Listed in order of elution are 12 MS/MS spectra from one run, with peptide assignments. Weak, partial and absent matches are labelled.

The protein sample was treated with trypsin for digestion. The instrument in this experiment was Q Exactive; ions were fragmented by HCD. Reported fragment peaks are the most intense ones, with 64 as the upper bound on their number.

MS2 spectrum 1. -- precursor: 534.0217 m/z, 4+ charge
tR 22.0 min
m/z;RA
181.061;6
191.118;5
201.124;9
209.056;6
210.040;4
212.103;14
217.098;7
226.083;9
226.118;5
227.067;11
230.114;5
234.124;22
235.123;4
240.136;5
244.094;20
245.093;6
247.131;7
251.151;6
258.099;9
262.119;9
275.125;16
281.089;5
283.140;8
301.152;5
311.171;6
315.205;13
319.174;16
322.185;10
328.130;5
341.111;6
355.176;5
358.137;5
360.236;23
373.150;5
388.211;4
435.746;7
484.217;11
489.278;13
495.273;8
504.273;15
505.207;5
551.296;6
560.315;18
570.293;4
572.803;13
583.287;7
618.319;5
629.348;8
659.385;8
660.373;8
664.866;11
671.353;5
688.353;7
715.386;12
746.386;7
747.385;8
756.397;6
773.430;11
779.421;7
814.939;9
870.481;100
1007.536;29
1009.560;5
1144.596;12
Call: DQNFAGATAIHHPNVAEK(cam)R (confidence 70%)
What each peak is: {"360.24": "y2", "489.28": "y3", "560.32": "y4", "659.39": "y5", "773.43": "y6", "870.48": "y7", "435.75": "y7++", "1007.54": "y8", "504.27": "y8++", "1144.60": "y9", "572.80": "y9++", "629.35": "y10++", "664.87": "y11++", "715.39": "y12++", "779.42": "y14++", "814.94": "y15++", "244.09": "b2", "358.14": "b3", "505.21": "b4", "756.40": "y6-NH3", "495.27": "y8-H2O++", "226.08": "b2-H2O", "227.07": "b2-NH3", "341.11": "b3-NH3", "212.10": "internal PN", "230.11": "internal GAT", "234.12": "internal NF-CO", "247.13": "internal HH-CO", "251.15": "internal IH", "262.12": "internal NF", "275.13": "internal HH", "301.15": "internal AGAT", "311.17": "internal PNV", "388.21": "internal IHH"}

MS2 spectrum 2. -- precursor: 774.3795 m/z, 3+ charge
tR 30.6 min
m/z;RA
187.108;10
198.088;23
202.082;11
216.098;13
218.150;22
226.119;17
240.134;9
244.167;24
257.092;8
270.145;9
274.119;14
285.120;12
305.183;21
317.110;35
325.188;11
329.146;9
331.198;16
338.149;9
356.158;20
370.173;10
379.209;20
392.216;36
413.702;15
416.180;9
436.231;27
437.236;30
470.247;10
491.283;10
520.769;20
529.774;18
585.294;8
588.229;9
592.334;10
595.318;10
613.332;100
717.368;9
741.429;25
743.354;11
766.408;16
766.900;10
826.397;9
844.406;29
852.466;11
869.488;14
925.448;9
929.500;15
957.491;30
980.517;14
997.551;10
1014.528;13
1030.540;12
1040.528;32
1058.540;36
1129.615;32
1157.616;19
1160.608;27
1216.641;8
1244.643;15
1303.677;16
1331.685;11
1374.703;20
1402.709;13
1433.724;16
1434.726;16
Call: ASQSVSNDVAW(ox)YQQKPGQSPK (confidence 40%)
What each peak is: {"244.17": "y2", "331.20": "y3", "613.33": "y6", "741.43": "y7", "869.49": "y8", "997.55": "y9", "1160.61": "y10", "1433.72": "y12", "717.37": "y12++", "766.90": "y13++", "595.32": "y6-H2O", "852.47": "y8-NH3", "980.52": "y9-NH3", "356.16": "b4-H2O", "317.11": "internal SND", "329.15": "internal NDV", "370.17": "internal PGQS", "416.18": "internal VSND", "1434.73": "y12 13C"}

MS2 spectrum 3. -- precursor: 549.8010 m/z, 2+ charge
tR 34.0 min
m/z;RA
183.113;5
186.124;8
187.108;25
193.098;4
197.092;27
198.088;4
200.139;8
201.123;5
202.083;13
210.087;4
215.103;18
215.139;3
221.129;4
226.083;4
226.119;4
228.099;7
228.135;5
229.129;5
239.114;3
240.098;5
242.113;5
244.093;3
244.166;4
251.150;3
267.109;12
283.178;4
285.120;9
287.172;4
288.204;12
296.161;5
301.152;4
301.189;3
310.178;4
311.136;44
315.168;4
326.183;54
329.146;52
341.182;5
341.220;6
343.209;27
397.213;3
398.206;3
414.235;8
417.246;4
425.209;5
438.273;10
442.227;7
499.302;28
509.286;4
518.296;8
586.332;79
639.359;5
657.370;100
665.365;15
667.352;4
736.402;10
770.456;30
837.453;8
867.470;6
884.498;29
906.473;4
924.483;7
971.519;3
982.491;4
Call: (+26)-TSNLASGVPAR (confidence 90%)
What each peak is: {"343.21": "y3", "499.30": "y5", "586.33": "y6", "657.37": "y7", "770.46": "y8", "884.50": "y9", "971.52": "y10", "215.10": "b2", "329.15": "b3", "442.23": "b4", "924.48": "b10", "229.13": "y2-NH3", "326.18": "y3-NH3", "639.36": "y7-H2O", "867.47": "y9-NH3", "197.09": "b2-H2O", "311.14": "b3-H2O", "425.21": "b4-NH3", "906.47": "b10-H2O", "187.11": "a2", "301.15": "a3", "414.24": "a4", "200.14": "internal NL-CO", "202.08": "internal SN", "228.14": "internal NL", "315.17": "internal SNL", "341.18": "internal SGVP"}

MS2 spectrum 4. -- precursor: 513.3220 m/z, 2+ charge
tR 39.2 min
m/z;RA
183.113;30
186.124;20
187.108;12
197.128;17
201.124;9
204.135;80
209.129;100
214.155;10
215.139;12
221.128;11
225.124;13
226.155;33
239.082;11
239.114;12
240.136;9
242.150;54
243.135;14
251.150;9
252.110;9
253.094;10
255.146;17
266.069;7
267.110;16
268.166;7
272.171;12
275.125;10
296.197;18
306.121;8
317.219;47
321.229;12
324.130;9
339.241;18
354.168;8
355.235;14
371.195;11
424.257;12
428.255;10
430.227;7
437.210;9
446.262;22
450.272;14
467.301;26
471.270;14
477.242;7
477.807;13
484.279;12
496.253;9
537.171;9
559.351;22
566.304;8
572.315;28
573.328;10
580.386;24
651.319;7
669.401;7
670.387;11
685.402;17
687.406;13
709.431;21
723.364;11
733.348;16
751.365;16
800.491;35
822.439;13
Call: (+26)-AKLQIELGK (confidence 90%)
What each peak is: {"204.14": "y2", "317.22": "y3", "446.26": "y4", "559.35": "y5", "687.41": "y6", "800.49": "y7", "226.16": "b2", "339.24": "b3", "467.30": "b4", "580.39": "b5", "709.43": "b6", "186.12": "y2-H2O", "187.11": "y2-NH3", "428.26": "y4-H2O", "669.40": "y6-H2O", "670.39": "y6-NH3", "209.13": "b2-NH3", "321.23": "b3-H2O", "450.27": "b4-NH3", "214.16": "internal LQ-CO", "215.14": "internal IE-CO", "225.12": "internal IE-H2O", "242.15": "internal LQ", "243.14": "internal IE", "355.24": "internal LQI", "371.20": "internal QIE", "484.28": "internal LQIE"}

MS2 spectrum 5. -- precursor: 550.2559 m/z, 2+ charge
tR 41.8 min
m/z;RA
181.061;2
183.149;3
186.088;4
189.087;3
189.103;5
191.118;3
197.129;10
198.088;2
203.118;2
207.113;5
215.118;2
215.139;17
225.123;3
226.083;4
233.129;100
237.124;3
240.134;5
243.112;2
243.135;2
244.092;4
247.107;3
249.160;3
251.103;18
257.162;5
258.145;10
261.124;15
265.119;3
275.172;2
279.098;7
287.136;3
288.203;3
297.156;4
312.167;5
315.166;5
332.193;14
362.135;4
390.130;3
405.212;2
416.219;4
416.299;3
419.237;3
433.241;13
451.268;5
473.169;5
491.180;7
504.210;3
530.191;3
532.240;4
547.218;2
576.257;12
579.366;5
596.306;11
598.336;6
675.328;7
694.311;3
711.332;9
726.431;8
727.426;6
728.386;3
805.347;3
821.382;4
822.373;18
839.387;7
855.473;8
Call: (+26)-SFQDYTGQK (confidence 85%)
What each peak is: {"275.17": "y2", "332.19": "y3", "433.24": "y4", "596.31": "y5", "711.33": "y6", "839.39": "y7", "261.12": "b2", "504.21": "b4", "257.16": "y2-H2O", "258.15": "y2-NH3", "315.17": "y3-NH3", "694.31": "y6-NH3", "821.38": "y7-H2O", "243.11": "b2-H2O", "233.13": "a2", "186.09": "internal GQ", "237.12": "internal YT-CO", "244.09": "internal QD", "247.11": "internal YT-H2O", "251.10": "internal DY-CO", "265.12": "internal YT", "279.10": "internal DY", "287.14": "internal TGQ"}

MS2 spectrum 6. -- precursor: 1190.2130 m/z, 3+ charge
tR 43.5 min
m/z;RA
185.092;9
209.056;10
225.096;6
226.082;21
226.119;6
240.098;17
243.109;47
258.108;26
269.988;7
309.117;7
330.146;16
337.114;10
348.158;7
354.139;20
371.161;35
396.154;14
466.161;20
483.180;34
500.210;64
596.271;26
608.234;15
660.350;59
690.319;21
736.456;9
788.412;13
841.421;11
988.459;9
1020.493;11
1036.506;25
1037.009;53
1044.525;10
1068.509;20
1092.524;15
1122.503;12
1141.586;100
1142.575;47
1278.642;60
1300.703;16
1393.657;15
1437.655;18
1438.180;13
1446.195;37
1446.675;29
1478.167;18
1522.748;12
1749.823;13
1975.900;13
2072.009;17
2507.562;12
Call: NQQEIPSYLN(deam)DEPPEGSM(ox)KDHPQQQPGMLSR via the M+1 peak (confidence 90%)
What each peak is: {"660.35": "y6", "788.41": "y7", "1044.53": "y9", "1141.59": "y10", "1278.64": "y11", "1393.66": "y12", "1068.51": "y19++", "1478.17": "y26++", "243.11": "b2", "371.16": "b3", "500.21": "b4", "2072.01": "y19-CH4SO", "1036.51": "y19-CH4SO++", "225.10": "b2-H2O", "226.08": "b2-NH3", "354.14": "b3-NH3", "483.18": "b4-NH3", "596.27": "b5-NH3", "185.09": "internal PS", "226.12": "internal PQ", "240.10": "internal QE-H2O", "258.11": "internal QE", "330.15": "internal PSY-H2O", "348.16": "internal PSY", "1037.01": "y19-CH4SO++ 13C"}

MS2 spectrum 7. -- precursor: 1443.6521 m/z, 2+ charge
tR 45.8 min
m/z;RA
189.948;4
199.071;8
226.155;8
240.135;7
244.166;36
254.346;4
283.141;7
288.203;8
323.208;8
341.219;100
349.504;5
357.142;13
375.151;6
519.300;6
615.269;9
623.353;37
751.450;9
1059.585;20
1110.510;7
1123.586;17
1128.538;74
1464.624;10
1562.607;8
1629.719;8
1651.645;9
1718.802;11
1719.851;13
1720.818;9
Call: ASESVDSYGN(deam)SFM(ox)HWYQQKPGQPPK via the M+1 peak (confidence 30%) / ASESVDSYGNSFM(ox)HWYQQ(deam)KPGQPPK via the M+1 peak (confidence 10%) / ASESVDSYGNSFM(ox)HWYQ(deam)QKPGQPPK via the M+1 peak (confidence 10%) / ASESVDSYGNSFM(ox)HWYQQKPGQPPK via the M+2 peak (confidence 10%)
Deamidation and a 13C precursor both add about 1 Da.
What each peak is for the leading candidate: {"244.17": "y2", "341.22": "y3", "623.35": "y6", "751.45": "y7", "375.15": "b4", "226.16": "y2-H2O", "323.21": "y3-H2O", "357.14": "b4-H2O", "283.14": "internal PGQ", "615.27": "internal HWYQ"}

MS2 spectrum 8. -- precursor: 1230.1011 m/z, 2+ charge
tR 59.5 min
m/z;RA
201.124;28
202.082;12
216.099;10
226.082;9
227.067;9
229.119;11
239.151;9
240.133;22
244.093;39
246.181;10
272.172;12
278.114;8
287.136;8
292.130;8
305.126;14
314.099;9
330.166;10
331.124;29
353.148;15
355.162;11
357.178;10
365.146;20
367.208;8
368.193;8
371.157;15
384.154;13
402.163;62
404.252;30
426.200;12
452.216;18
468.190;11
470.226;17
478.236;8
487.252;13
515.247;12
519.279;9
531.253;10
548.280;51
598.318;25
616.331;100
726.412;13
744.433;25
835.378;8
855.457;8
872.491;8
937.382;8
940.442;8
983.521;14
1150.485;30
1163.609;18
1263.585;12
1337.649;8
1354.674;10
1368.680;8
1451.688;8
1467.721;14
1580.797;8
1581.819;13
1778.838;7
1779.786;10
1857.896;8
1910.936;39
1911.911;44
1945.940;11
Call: ASQDISNYLNW(kyn)YQQKPDGTVK (confidence 90%)
What each peak is: {"246.18": "y2", "404.25": "y4", "519.28": "y5", "616.33": "y6", "744.43": "y7", "872.49": "y8", "1163.61": "y10", "1467.72": "y12", "1580.80": "y13", "1857.90": "y15", "287.14": "b3", "402.16": "b4", "515.25": "b5", "598.32": "y6-H2O", "726.41": "y7-H2O", "855.46": "y8-NH3", "983.52": "y9-NH3", "384.15": "b4-H2O", "487.25": "a5", "331.12": "internal SQD", "357.18": "internal QDI", "365.15": "internal SNY", "371.16": "internal PDGT", "468.19": "internal NW(kyn)Y", "470.23": "internal PDGTV"}

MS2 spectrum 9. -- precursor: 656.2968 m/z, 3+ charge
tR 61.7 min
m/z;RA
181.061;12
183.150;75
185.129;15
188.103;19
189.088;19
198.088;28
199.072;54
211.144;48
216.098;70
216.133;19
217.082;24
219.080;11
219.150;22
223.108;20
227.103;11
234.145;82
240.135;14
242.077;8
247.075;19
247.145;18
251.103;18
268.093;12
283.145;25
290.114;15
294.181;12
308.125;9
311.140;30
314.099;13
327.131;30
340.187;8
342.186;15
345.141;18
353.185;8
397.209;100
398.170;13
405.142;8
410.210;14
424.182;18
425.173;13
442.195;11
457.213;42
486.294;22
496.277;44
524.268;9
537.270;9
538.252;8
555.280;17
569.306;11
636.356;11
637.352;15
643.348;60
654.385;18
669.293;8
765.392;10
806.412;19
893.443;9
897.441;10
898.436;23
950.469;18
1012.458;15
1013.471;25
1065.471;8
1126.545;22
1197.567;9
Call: NTQ(deam)PIMDTDGSYFVYSK (confidence 70%) / N(deam)TQPIMDTDGSYFVYSK (confidence 25%)
The doubt is over which residue is modified.
What each peak is for the leading candidate: {"234.15": "y2", "397.21": "y3", "496.28": "y4", "643.35": "y5", "806.41": "y6", "893.44": "y7", "950.47": "y8", "216.10": "b2", "345.14": "b3", "442.20": "b4", "555.28": "b5", "216.13": "y2-H2O", "198.09": "b2-H2O", "199.07": "b2-NH3", "327.13": "b3-H2O", "424.18": "b4-H2O", "425.17": "b4-NH3", "537.27": "b5-H2O", "538.25": "b5-NH3", "669.29": "b6-NH3", "188.10": "a2", "183.15": "internal PI-CO", "189.09": "internal DT-CO", "211.14": "internal PI", "217.08": "internal DT", "219.08": "internal MD-CO", "219.15": "internal FV-CO", "223.11": "internal SY-CO", "227.10": "internal Q(deam)P", "247.08": "internal MD", "247.15": "internal FV", "251.10": "internal SY", "283.15": "internal YF-CO", "290.11": "internal GSY-H2O", "308.13": "internal GSY", "311.14": "internal YF", "340.19": "internal Q(deam)PI", "342.19": "internal PIM", "398.17": "internal SYF", "410.21": "internal YFV", "457.21": "internal PIMD"}

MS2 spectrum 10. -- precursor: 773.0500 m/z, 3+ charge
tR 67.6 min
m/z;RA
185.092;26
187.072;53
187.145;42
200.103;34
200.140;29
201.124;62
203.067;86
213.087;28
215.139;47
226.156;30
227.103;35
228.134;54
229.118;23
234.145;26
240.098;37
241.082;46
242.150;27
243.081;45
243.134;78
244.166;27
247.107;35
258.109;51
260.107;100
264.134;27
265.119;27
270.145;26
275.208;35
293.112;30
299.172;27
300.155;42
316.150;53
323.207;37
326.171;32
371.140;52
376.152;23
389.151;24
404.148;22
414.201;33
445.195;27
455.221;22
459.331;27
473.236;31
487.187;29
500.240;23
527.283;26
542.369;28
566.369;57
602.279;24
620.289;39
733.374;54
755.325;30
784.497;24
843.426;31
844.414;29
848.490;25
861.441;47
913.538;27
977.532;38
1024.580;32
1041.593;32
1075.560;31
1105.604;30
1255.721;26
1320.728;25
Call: DALNLAQMQEQTLQLEQ(deam)QSK (confidence 45%) / DALNLAQMQEQTLQLEQQ(deam)SK (confidence 40%)
The doubt is over which residue is modified.
What each peak is for the leading candidate: {"234.15": "y2", "620.29": "y5", "733.37": "y6", "861.44": "y7", "1075.56": "y9", "187.07": "b2", "300.16": "b3", "414.20": "b4", "527.28": "b5", "473.24": "y4-H2O", "602.28": "y5-H2O", "843.43": "y7-H2O", "844.41": "y7-NH3", "299.17": "internal ALN", "371.14": "internal MQE-H2O", "389.15": "internal MQE"}

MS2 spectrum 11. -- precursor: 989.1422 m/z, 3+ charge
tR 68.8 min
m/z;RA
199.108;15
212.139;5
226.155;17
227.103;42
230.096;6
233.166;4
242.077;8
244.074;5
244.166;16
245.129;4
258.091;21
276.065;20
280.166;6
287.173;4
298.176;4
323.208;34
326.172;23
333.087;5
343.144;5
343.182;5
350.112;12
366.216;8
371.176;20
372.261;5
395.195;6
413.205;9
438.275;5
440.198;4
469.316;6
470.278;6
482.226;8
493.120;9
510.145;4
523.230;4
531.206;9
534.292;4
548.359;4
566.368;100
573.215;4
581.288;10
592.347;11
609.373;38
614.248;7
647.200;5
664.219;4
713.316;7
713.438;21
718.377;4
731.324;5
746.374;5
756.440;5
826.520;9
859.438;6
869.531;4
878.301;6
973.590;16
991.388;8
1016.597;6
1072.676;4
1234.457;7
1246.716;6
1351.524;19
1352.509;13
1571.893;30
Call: none found

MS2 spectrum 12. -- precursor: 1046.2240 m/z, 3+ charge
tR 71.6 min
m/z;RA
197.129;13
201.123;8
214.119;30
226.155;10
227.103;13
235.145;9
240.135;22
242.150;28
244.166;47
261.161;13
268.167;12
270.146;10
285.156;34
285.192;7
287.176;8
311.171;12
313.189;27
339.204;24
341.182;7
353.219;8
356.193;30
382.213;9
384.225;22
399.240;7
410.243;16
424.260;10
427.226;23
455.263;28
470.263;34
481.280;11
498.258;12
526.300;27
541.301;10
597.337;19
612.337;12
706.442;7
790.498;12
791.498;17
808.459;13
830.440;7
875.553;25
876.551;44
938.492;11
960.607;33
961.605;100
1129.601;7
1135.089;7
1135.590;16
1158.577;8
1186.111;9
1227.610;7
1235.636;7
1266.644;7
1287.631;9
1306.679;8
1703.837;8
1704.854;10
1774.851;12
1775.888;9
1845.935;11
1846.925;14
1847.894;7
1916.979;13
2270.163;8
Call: AVAAAAAAAVTPAAIAAATTTLAQEEPVAAPEPK with a sodium ion in place of a proton (+21.982 Da) (unlocalised) (confidence 90%)
What each peak is: {"244.17": "y2", "470.26": "y4", "541.30": "y5", "612.34": "y6", "808.46": "y8", "1287.63": "y12", "1703.84": "y16", "1845.94": "y18", "1916.98": "y19", "1135.09": "y23++", "242.15": "b3", "313.19": "b4", "384.23": "b5", "455.26": "b6", "526.30": "b7", "597.34": "b8", "226.16": "y2-H2O", "285.19": "a4", "214.12": "internal AAA", "240.14": "internal PAA", "268.17": "internal PVA", "270.15": "internal TPA", "285.16": "internal AAAA", "339.20": "internal PVAA", "341.18": "internal TPAA", "353.22": "internal PAAI", "424.26": "internal PAAIA", "1135.59": "y23++ 13C", "1704.85": "y16 13C", "1846.93": "y18 13C"}